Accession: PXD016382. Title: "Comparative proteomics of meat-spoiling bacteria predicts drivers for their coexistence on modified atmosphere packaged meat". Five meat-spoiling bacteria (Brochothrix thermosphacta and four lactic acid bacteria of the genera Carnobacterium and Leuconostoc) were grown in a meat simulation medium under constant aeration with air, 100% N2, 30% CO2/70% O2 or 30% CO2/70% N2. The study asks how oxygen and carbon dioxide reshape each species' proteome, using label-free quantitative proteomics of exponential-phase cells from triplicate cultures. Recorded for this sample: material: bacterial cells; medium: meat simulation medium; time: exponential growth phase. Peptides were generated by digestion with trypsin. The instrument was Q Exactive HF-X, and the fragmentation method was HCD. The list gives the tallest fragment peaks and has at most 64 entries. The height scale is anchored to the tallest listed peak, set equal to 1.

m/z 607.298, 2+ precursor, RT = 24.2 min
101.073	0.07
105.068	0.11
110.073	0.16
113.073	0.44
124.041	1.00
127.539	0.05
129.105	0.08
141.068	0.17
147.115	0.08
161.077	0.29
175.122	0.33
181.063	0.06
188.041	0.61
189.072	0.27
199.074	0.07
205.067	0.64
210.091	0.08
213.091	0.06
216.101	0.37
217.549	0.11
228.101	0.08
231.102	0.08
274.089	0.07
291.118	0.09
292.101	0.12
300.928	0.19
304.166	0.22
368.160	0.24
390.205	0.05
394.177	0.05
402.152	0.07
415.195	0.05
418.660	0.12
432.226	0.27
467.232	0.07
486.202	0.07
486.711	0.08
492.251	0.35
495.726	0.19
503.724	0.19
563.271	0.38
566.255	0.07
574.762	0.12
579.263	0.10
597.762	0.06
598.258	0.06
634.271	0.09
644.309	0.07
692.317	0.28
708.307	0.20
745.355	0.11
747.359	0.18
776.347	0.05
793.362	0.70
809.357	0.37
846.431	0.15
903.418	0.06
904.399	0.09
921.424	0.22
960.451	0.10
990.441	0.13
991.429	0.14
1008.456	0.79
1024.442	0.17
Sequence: TEHVIEDQDK
Reliability: high
Also possible: none
Mods: none | Chemical formula: C50H80N14O21 | Cleavages seen: 6 of 9 | Protein's organism: Brochothrix thermosphacta | Measured neutral mass: 1212.581 Da | Residues the ladder does not order: T1-E2, E6-D7, Q8-D9
What each peak is:
101.073 immonium Q
110.073 immonium H
129.105 y1-H2O
147.115 y1
213.091 b2-H2O
231.102 b2
368.160 b3
390.205 y3
467.232 b4
492.251 y8^2
634.271 y5
747.359 y6
846.431 y7
Probably mixed in: GM(ox)SQTEMQER, charge 2, m/z 606.76; its peaks: y1 175.122, b2 205.067, b3 292.101, y2 304.166, y3 432.226, y4 563.271, y5 692.317, y6 793.362, y7 921.424, y8 1008.456